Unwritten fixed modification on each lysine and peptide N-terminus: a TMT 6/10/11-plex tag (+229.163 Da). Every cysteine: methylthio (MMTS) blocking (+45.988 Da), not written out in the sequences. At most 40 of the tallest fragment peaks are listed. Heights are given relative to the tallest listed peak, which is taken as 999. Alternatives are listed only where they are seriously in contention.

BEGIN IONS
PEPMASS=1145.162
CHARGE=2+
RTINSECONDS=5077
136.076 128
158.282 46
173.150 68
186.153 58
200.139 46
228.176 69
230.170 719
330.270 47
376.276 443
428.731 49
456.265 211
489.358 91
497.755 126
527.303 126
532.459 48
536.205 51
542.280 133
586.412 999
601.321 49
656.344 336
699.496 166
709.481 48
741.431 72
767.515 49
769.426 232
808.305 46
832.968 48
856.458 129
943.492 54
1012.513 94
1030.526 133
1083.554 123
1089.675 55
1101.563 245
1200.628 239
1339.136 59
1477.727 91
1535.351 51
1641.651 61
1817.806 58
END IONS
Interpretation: PEAELSSSAVYNLLPLK (0.99)
Modifications: only the fixed ones
Explained intensity: 80%
Cleavages seen: 14 of 16
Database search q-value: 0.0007
Protein match: Alpha-2-macroglobulin (A2M, G1SQ70)
Location: 609-625
Peaks accounted for: 136.076: Imm-Y, 230.170: tag ion, 376.276: y1, 456.265: b2, 489.358: y2, 527.303: b3, 586.412: y3, 656.344: b4, 699.496: y4, 741.431: a5, 769.426: b5, 856.458: b6, 943.492: b7, 1012.513: b8-H2O, 1030.526: b8, 1083.554: b9-H2O, 1089.675: y7, 1101.563: b9, 1200.628: b10, 1477.727: b12

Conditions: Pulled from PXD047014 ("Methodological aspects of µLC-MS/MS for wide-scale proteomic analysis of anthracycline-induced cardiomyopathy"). Sample from Oryctolagus cuniculus. The study tests whether microflow LC-MS/MS can replace nanoflow LC-MS/MS for deep TMT-based proteomics, applied to rabbit left ventricular myocardium from severe daunorubicin-induced cardiomyopathy. Three daunorubicin-treated and three saline control rabbits were TMT-labelled, pooled, and analysed after 1D or 2D (high-pH fractionation) separation. Sample conditions: strain: New Zealand White; material: left ventricular myocardium; tmt channels: daunorubicin-treated and saline control, 3 animals each. Protease: trypsin. Which instrument and fragmentation? Q Exactive and HCD.